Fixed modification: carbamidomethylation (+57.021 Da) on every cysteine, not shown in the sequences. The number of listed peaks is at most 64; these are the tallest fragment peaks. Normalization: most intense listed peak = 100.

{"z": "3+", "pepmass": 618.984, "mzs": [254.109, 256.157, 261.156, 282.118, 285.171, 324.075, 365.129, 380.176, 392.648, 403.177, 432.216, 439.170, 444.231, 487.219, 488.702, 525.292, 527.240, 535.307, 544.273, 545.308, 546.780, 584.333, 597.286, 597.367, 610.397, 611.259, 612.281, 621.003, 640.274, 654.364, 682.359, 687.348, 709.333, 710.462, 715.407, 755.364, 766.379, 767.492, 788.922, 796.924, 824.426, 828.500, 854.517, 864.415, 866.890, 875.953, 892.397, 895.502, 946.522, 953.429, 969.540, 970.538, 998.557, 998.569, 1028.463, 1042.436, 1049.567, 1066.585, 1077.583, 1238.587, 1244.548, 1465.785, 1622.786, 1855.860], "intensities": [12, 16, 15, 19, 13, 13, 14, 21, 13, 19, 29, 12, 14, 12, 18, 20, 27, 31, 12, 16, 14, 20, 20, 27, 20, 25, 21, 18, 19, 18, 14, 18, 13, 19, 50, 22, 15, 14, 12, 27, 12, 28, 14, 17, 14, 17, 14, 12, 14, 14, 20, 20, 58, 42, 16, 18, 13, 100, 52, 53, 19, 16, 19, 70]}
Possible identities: {"NMQLSNTPDSGISLLHK": "90%"}
Chemical formula: C78H131N23O27S
Cleavages seen: 7 of 16
Stretches of unproven order: N1-N6, S13-K17
Annotated peaks:
597.367 → y5
710.462 → y6
767.492 → y7
854.517 → y8
969.540 → y9
1066.585 → y10
584.333 → y11^2
1049.567 → y10-NH3
525.292 → y10-NH3^2
796.924 → y15-NH3^2
970.538 → y9 iso1

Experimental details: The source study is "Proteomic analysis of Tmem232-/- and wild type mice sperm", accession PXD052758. The sample was obtained from Mus musculus. Sample details: material: sperm from caudal epididymis; time: 8 weeks old; multiplexed genotypes: Tmem232 knockout and wild type. Protein cleavage by trypsin. Instrument | timsTOF Pro. Note that fragments of known charge are reported as if singly charged.